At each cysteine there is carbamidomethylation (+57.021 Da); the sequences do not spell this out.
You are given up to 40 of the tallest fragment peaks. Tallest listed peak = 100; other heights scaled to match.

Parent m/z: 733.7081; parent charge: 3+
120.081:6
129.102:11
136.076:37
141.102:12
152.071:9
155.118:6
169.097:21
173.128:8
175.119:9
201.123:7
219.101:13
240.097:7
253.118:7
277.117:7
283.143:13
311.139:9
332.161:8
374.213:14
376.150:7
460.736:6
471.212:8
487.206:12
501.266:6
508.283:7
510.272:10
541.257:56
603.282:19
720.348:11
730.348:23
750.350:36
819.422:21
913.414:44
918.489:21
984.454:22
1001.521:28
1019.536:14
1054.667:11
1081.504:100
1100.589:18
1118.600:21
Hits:
* QQTIQYGAPLDAYFYHKR: low, 60%
Neutral mass: 2198.102 Da
Fragment matches:
y1	175.119
b10	1100.589
y8-H2O	1081.504
y8-H2O++	541.257
b2-NH3	240.097
F immonium	120.081
Y immonium	136.076

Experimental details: The sample was sourced from Homo sapiens. The peptide ions were fragmented by HCD.